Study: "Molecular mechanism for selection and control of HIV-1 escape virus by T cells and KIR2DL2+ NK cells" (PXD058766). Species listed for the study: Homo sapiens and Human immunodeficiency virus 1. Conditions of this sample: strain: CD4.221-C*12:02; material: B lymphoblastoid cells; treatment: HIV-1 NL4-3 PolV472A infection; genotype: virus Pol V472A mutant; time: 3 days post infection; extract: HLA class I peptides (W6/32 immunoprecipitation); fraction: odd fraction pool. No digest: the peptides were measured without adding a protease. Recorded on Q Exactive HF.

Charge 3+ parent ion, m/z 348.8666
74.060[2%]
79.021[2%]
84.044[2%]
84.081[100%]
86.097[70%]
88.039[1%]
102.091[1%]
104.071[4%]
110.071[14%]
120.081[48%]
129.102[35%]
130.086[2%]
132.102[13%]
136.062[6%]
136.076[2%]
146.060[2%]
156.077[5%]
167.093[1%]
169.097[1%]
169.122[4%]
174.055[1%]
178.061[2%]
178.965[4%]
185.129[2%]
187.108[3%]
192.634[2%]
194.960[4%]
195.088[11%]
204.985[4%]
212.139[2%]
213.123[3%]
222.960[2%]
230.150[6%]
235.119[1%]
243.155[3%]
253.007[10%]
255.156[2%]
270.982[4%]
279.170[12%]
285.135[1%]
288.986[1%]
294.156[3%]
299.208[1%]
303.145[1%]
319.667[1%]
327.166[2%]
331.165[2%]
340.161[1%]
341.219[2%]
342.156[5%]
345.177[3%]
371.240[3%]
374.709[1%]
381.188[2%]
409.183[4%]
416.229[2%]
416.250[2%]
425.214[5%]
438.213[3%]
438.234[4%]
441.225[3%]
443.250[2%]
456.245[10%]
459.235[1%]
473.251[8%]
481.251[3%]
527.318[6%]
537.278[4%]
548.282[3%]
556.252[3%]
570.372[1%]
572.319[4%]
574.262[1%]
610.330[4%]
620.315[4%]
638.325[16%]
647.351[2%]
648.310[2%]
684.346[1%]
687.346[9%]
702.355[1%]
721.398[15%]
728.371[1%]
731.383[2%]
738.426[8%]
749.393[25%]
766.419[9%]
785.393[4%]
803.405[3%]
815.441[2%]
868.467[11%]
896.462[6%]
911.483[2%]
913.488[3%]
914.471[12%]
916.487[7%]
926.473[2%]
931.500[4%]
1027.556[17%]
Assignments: 74.06 [immonium T], 84.08 [immonium K-NH3], 86.10 [immonium L/I], 88.04 [immonium D], 110.07 [immonium H], 120.08 [immonium F], 132.10 [y1], 212.14 [b2-H2O], 213.12 [b2-NH3], 230.15 [b2], 279.17 [y2], 294.16 [int(VGH)], 327.17 [int(TKD-H2O)], 341.22 [b3-NH3], 342.16 [int(GHF)], 345.18 [int(TKD)], 374.71 [b7-H2O 2+], 409.18 [int(DVGH)], 416.23 [y3], 441.23 [int(VGHF)], 456.25 [b4-NH3], 473.25 [y4], 572.32 [y5], 687.35 [y6], 738.43 [a7], 749.39 [b7-NH3], 766.42 [b7], 815.44 [y7], 896.46 [b8-NH3], 913.49 [b8], 916.49 [y8]
Shortlist: {"KTKDVGHFL": "99%"}
Modified residues: none
Formula: C48H77N13O13
Share of listed intensity explained: 58%
Bonds covered: 8 of 8
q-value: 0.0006
Protein match: DNA helicase MCM9 (MCM9, Q9NXL9)
Position in protein: 116-124
Species: Homo sapiens
Observed mass: 1043.578 Da
Order not shown by the fragments: none